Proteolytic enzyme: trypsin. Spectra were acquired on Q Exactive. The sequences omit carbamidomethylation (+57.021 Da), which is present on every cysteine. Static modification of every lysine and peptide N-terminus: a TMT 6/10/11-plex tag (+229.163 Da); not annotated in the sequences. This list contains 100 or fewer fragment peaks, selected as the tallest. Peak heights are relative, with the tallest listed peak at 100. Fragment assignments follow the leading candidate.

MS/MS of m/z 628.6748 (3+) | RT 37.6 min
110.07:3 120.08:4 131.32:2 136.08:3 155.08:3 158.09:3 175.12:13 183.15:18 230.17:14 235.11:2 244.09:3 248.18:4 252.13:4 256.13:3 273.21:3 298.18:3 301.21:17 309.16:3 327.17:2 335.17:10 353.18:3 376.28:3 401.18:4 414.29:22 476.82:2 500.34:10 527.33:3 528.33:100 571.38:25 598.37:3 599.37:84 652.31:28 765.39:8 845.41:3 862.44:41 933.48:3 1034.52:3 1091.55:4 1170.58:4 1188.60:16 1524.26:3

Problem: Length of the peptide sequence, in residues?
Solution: Residue count: 16.

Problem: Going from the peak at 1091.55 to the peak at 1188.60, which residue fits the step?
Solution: The gap comes to 97.05. The residue that fits is proline (P), residue mass 97.05.

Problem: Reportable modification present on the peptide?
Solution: No, there is none to report.

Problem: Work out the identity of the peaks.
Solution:
| m/z | ion |
|---|---|
| 175.12 | y1 +R |
| 652.31 | y5 |
| 765.39 | y6 +I |
| 862.44 | y7 +P |
| 933.48 | y8 +A |
| 1034.52 | y9 +T |
| 1091.55 | y10 +G |
| 1188.60 | y11 +P |
| 301.21 | b1 +A |
| 414.29 | b2 +L |
| 528.33 | b3 +N |
| 599.37 | b4 +A |
| 158.09 | y1-NH3 |
| 401.18 | y3-NH3 |
| 845.41 | y7-NH3 |
| 1170.58 | y11-H2O |
| 273.21 | a1 |
| 500.34 | a3 |
| 571.38 | a4 |
| 155.08 | int PG |
| 235.11 | int SF |
| 244.09 | int NE |
| 252.13 | int PPG |
| 256.13 | int PGT |
| 298.18 | int PIS |
| 327.17 | int PGTA |
| 353.18 | int PPGT |
| 120.08 | imm F |
| 230.17 | whole tag |

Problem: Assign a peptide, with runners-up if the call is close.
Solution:
- ALNAPPGTAPISFNER (99%)